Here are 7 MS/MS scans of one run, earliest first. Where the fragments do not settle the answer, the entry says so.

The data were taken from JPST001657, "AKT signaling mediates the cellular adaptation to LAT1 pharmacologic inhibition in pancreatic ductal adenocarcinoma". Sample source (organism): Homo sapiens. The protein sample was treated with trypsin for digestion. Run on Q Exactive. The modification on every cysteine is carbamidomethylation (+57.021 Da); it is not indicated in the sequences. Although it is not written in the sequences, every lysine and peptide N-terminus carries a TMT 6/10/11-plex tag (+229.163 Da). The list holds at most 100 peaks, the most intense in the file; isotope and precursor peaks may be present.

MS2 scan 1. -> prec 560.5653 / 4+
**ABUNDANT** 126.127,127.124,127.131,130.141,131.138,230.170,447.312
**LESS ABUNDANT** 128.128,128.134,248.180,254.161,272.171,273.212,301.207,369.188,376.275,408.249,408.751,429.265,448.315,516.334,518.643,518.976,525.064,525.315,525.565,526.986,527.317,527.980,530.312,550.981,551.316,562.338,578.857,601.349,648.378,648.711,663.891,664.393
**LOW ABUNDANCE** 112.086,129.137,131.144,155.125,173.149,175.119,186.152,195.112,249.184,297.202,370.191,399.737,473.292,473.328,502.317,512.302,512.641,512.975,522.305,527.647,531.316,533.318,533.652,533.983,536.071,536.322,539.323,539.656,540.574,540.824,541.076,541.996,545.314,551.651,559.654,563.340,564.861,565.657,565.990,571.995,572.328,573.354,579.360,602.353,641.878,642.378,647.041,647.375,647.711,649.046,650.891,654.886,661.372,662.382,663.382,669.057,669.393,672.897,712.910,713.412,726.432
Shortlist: {"AQTAPTKTS(ph)PRN(deam)AK": "favoured, 75%"}
Precursor neutral mass: 2238.232 Da
Peak identities: y1 (376.275); y2 (447.312); y3 (562.338); y5++ (408.249); b1 (301.207); b2 (429.265); b3 (530.312); b4 (601.349); b7++ (578.857); y3-NH3 (545.314); y5-NH3++ (399.737); b3-H2O (512.302); b9-H3PO4++ (663.891); a1 (273.212); a3 (502.317); a4 (573.354); precursor-H3PO4++++ (536.071); PRN(deam) internal (369.188); imm R-NH3 (112.086); whole tag (230.170); tag reporter (126.127); tag reporter (127.124); tag reporter (127.131); tag reporter (128.128); tag reporter (128.134); tag reporter (129.137); tag reporter (130.141); tag reporter (131.138); tag reporter (131.144); PRN(deam) internal isotope (370.191); y5++ isotope (408.751); y2 isotope (448.315); b3 isotope (531.316); precursor-H3PO4++++ isotope (536.322); y3 isotope (563.340); b7++ isotope (579.360); b4 isotope (602.353); b9-H3PO4++ isotope (664.393)

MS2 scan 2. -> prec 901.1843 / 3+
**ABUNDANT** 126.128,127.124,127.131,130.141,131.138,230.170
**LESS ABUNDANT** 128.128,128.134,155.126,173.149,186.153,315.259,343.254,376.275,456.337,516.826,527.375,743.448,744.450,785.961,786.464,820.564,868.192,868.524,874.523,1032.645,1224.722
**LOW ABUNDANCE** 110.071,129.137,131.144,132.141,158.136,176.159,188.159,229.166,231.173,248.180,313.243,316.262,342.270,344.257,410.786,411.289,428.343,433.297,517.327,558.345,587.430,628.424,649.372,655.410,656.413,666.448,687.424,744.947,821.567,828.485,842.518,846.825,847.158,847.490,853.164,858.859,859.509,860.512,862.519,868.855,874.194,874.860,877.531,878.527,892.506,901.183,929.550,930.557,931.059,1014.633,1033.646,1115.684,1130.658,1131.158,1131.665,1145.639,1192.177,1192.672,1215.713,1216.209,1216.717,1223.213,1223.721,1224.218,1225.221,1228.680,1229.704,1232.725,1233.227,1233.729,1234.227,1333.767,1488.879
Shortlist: {"ILATDVSSKNT(ph)PDSKK isolated at M+1": "secure, 98%"}
Modifications: phosphorylation on T11; Intensity explained: 83%; Organism: Homo sapiens; Precursor neutral mass: 2700.531 Da (M+1 peak)
Peak identities: y1 (376.275); y3 (820.564); y3++ (410.786); y5 (1032.645); y5++ (516.826); b1 (343.254); b2 (456.337); b3 (527.375); b4 (628.424); b5 (743.448); b6 (842.518); b7 (929.550); b9++ (687.424); y5-H2O (1014.633); y6-H3PO4 (1115.684); y6-H3PO4++ (558.345); y11-H3PO4++ (930.557); y15-H3PO4++ (1130.658); b11-H3PO4++ (785.961); a1 (315.259); a2 (428.343); precursor-H3PO4+++ (868.192); whole tag (230.170); tag reporter (126.128); tag reporter (127.124); tag reporter (127.131); tag reporter (128.128); tag reporter (128.134); tag reporter (129.137); tag reporter (130.141); tag reporter (131.138); tag reporter (131.144); tag reporter isotope (132.141); whole tag isotope (231.173); a1 isotope (316.262); b1 isotope (344.257); y3++ isotope (411.289); y5++ isotope (517.327); b5 isotope (744.450); b11-H3PO4++ isotope (786.464); y3 isotope (821.567); precursor-H3PO4+++ isotope (868.524); precursor-H3PO4+++ 2nd isotope (868.855); y11-H3PO4++ isotope (931.059); y5 isotope (1033.646); y15-H3PO4++ isotope (1131.158); y15-H3PO4++ 2nd isotope (1131.665)

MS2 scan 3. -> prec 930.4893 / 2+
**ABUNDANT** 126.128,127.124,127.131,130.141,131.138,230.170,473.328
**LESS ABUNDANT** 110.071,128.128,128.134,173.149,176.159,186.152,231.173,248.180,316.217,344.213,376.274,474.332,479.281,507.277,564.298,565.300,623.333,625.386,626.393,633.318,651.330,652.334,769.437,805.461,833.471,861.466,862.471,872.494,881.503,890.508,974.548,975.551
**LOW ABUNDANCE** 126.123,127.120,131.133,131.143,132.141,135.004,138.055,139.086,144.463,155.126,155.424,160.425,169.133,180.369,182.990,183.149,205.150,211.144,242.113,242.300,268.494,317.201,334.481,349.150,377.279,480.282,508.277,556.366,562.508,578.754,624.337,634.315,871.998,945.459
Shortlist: {"NYGSPLISGST(ph)PK isolated at M+1": "favoured, 80%", "NYGSPLIS(ph)GSTPK isolated at M+1": "outside chance, 5%", "NYGSPLISGS(ph)TPK isolated at M+1": "outside chance, 5%"}
Same sequence; the site is what is uncertain.
Organism: Homo sapiens; Precursor neutral mass: 1858.964 Da (M+1 peak)
Peak identities, taking the likeliest candidate: y1 (376.274); y2 (473.328); b1 (344.213); b2 (507.277); b3 (564.298); b4 (651.330); b6 (861.466); b7 (974.548); y3-H3PO4 (556.366); b4-H2O (633.318); a1 (316.217); a2 (479.281); a4 (623.333); a6 (833.471); PL-CO internal (183.149); PL internal (211.144); GSP internal (242.113); whole tag (230.170); tag reporter (126.123); tag reporter (126.128); tag reporter (127.120); tag reporter (127.124); tag reporter (127.131); tag reporter (128.128); tag reporter (128.134); tag reporter (130.141); tag reporter (131.133); tag reporter (131.138); tag reporter (131.143); tag reporter isotope (132.141); whole tag isotope (231.173); y1 isotope (377.279); y2 isotope (474.332); a2 isotope (480.282); b2 isotope (508.277); b3 isotope (565.300); a4 isotope (624.337); b4 isotope (652.334); b6 isotope (862.471); b7 isotope (975.551)

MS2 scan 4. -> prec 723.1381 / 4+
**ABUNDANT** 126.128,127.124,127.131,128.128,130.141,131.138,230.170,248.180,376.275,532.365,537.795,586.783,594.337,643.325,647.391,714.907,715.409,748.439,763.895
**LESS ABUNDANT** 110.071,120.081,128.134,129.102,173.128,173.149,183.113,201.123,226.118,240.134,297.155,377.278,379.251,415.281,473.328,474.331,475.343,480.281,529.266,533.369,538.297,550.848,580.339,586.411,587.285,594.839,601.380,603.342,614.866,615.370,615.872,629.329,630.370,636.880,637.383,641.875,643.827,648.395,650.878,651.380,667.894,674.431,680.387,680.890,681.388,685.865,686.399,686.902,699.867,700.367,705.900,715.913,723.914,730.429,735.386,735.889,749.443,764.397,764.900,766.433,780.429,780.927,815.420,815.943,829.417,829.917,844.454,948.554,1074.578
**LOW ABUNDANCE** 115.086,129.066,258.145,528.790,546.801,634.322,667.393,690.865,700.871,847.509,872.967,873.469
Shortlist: {"T(ph)KSSDDLLAGMAGGVTVTN(deam)GVK": "probable, 90%"}
Modifications: phosphorylation on T1 and deamidation on N19; Intensity explained: 83%; Organism: Homo sapiens; Precursor neutral mass: 2888.523 Da
Peak identities: y1 (376.275); y2 (475.343); y3 (532.365); y4 (647.391); y5 (748.439); y6 (847.509); y7 (948.554); b5++ (529.266); b6++ (586.783); b7++ (643.325); b8++ (699.867); b9++ (735.386); b10++ (763.895); b11++ (829.417); y4-NH3 (630.370); y5-H2O (730.429); b3-H3PO4++ (379.251); b5-H3PO4++ (480.281); b6-H3PO4 (1074.578); b6-H3PO4++ (537.795); b7-H3PO4++ (594.337); b7-H2O++ (634.322); b8-H3PO4++ (650.878); b8-H2O++ (690.865); b9-H3PO4++ (686.399); b10-H3PO4++ (714.907); b11-H3PO4++ (780.429); b12-H3PO4++ (815.943); b13-H3PO4++ (844.454); b14-H3PO4++ (872.967); AG internal (129.066); VT-CO internal (173.128); VT-H2O internal (183.113); VT internal (201.123); GVT-H2O internal (240.134); GVT internal (258.145); whole tag (230.170); tag reporter (126.128); tag reporter (127.124); tag reporter (127.131); tag reporter (128.128); tag reporter (128.134); tag reporter (130.141); tag reporter (131.138); y1 isotope (377.278); y3 isotope (533.369); b6-H3PO4++ isotope (538.297); b6++ isotope (587.285); b7-H3PO4++ isotope (594.839); b7++ isotope (643.827); y4 isotope (648.395); b8-H3PO4++ isotope (651.380); b9-H3PO4++ isotope (686.902); b8++ isotope (700.367); b8++ 2nd isotope (700.871); b10-H3PO4++ isotope (715.409); b10-H3PO4++ 2nd isotope (715.913); b9++ isotope (735.889); y5 isotope (749.443); b10++ isotope (764.397); b10++ 2nd isotope (764.900); b11-H3PO4++ isotope (780.927); b11++ isotope (829.917); b14-H3PO4++ isotope (873.469)

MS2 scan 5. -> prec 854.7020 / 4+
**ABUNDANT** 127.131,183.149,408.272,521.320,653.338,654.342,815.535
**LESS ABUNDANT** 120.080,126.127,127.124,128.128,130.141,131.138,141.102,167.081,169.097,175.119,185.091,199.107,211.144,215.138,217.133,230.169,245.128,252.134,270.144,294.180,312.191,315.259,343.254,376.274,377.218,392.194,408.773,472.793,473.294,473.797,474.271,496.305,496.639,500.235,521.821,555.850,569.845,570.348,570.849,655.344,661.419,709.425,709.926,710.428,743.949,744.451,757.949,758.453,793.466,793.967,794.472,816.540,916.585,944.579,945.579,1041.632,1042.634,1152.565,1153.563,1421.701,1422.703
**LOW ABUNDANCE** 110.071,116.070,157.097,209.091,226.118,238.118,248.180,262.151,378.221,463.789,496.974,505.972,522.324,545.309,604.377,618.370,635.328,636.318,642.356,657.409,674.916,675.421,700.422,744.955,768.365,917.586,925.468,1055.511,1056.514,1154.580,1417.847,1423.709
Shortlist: {"IKDEPPPLS(ph)PAPLTPATPSSLDPFFSR": "secure, 98%"}
Modifications: phosphorylation on S9; Intensity explained: 87%; Organism: Homo sapiens; Precursor neutral mass: 3414.779 Da
Peak identities: y1 (175.119); y2 (262.151); y5 (653.338); y6 (768.365); y9 (1055.511); y10 (1152.565); y13 (1421.701); b1 (343.254); b3 (815.535); b3++ (408.272); b4 (944.579); b4++ (472.793); b5 (1041.632); b5++ (521.320); b6++ (569.845); b7++ (618.370); b8++ (674.916); y3-NH3 (392.194); y5-H2O (635.328); y5-NH3 (636.318); b4-H2O++ (463.789); b9-H3PO4 (1417.847); b9-H3PO4++ (709.425); b10-H3PO4++ (757.949); b11-H3PO4++ (793.466); a1 (315.259); a4 (916.585); PA-CO internal (141.102); PS-CO internal (157.097); PS-H2O internal (167.081); PA internal (169.097); PL-CO internal (183.149); PS internal (185.091); TP internal (199.107); PL internal (211.144); LT internal (215.138); PF-CO internal (217.133); PF internal (245.128); TPA-H2O internal (252.134); TPA internal (270.144); PLT-H2O internal (294.180); PLT internal (312.191); KD internal (473.294); PSSLD internal (500.235); imm F (120.080); whole tag (230.169); tag reporter (126.127); tag reporter (127.124); tag reporter (127.131); tag reporter (128.128); tag reporter (130.141); tag reporter (131.138); b3++ isotope (408.773); b5++ isotope (521.821); b5++ 2nd isotope (522.324); b6++ isotope (570.348); b6++ 2nd isotope (570.849); y5 isotope (654.342); y5 2nd isotope (655.344); b8++ isotope (675.421); b9-H3PO4++ isotope (709.926); b9-H3PO4++ 2nd isotope (710.428); b10-H3PO4++ isotope (758.453); b11-H3PO4++ isotope (793.967); b11-H3PO4++ 2nd isotope (794.472); b3 isotope (816.540); a4 isotope (917.586); b4 isotope (945.579); b5 isotope (1042.634); y9 isotope (1056.514); y10 isotope (1153.563); y13 isotope (1422.703); y13 2nd isotope (1423.709)

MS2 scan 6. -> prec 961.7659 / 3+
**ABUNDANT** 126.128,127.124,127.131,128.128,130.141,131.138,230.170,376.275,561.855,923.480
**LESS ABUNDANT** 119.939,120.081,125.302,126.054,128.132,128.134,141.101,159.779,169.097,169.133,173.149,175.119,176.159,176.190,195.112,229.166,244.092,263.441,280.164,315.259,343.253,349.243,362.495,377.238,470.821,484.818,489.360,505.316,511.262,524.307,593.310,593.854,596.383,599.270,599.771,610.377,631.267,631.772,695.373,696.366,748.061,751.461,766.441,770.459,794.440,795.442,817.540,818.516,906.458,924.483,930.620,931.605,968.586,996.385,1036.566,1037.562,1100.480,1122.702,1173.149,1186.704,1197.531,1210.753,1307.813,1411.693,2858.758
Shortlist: {"FFGNVELMQDLPPAS(ph)SSCPSM(ox)SR isolated at M+1": "probable, 90%"}
Modifications: phosphorylation on S15 and oxidation on M21; Intensity explained: 56%; Organism: Homo sapiens; Precursor neutral mass: 2882.276 Da (M+1 peak)
Peak identities: y1 (175.119); b1 (377.238); b2 (524.307); b4 (695.373); b5 (794.440); b6 (923.480); b7 (1036.566); y9-H3PO4 (996.385); y12-H3PO4++ (631.267); b6-NH3 (906.458); a1 (349.243); a5 (766.441); imm F (120.081); whole tag (230.170); tag reporter (126.128); tag reporter (127.124); tag reporter (127.131); tag reporter (128.128); tag reporter (128.132); tag reporter (128.134); tag reporter (130.141); tag reporter (131.138); y12-H3PO4++ isotope (631.772); b5 isotope (795.442); b6 isotope (924.483); b7 isotope (1037.562)

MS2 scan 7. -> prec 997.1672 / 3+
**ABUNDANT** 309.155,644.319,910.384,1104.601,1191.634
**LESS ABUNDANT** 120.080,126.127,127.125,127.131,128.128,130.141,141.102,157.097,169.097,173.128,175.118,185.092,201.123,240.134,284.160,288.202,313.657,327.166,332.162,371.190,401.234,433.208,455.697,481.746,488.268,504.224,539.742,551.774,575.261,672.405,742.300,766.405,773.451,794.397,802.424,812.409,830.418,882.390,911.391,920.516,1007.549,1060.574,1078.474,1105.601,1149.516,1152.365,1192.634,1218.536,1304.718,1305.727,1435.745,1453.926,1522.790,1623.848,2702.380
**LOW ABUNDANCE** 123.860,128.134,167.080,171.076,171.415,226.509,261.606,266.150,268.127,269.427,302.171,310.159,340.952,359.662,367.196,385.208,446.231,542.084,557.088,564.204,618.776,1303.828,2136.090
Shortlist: {"GNSSS(ph)PAPAASITSM(ox)LSPSFTPTSVIR isolated at M+1": "uncertain, 60%", "GNSS(ph)SPAPAASITSM(ox)LSPSFTPTSVIR isolated at M+1": "uncertain, 40%"}
Same sequence; the site is what is uncertain.
Organism: Homo sapiens; Precursor neutral mass: 2988.480 Da (M+1 peak)
Peak identities, taking the likeliest candidate: y1 (175.118); y2 (288.202); y6 (672.405); y7 (773.451); y8 (920.516); y9 (1007.549); y10 (1104.601); y11 (1191.634); y12 (1304.718); b2 (401.234); b3 (488.268); b5 (742.300); b7 (910.384); b9 (1078.474); b10 (1149.516); b5-H3PO4 (644.319); b7-H3PO4 (812.409); b11-H2O (1218.536); a7 (882.390); PA-CO internal (141.102); SP-CO internal (157.097); SP-H2O internal (167.080); PA internal (169.097); SI-CO internal (173.128); SP internal (185.092); SI internal (201.123); APA internal (240.134); PAP internal (266.150); SIT-H2O internal (284.160); SIT internal (302.171); PAAS internal (327.166); PSF internal (332.162); LSPS internal (385.208); PSFT internal (433.208); imm F (120.080); tag reporter (126.127); tag reporter (127.125); tag reporter (127.131); tag reporter (128.128); tag reporter (128.134); tag reporter (130.141); b7 isotope (911.391); y10 isotope (1105.601); y11 isotope (1192.634); y12 isotope (1305.727)